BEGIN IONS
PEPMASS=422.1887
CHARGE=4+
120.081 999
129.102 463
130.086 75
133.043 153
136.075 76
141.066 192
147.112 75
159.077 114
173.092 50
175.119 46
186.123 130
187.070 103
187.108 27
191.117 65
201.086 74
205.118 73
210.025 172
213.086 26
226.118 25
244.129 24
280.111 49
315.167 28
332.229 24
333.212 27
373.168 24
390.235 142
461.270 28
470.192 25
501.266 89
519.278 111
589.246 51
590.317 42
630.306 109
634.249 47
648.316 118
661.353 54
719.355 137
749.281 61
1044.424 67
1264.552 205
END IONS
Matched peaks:
immonium F: 120.081
y1-H2O: 129.102
y1-NH3: 130.086
immonium C(cam): 133.043
y1: 147.112
a2: 159.077
int(AE-CO): 173.092
b2: 187.070
y3-NH3²⁺: 187.108
int(AE): 201.086
int(DK): 244.129
y2: 333.212
int(DKE): 373.168
y3: 390.235
y4-H2O: 501.266
y4: 519.278
y5-H2O: 630.306
y5: 648.316
y6: 719.355
Possible peptides:
  ADDKETC[Carbamidomethyl]FAEEGK[Carboxymethyl]K	75%
  other	25%
Neutral mass: 1684.726 Da

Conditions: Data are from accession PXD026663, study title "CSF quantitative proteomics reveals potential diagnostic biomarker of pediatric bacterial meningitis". Sampled organism(s): Homo sapiens. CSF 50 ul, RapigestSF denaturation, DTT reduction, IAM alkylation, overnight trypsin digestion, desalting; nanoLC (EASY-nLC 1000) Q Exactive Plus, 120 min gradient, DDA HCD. The enzyme used for digestion was trypsin. Where isotope peaks gave a fragment's charge, it was converted to its singly charged m/z.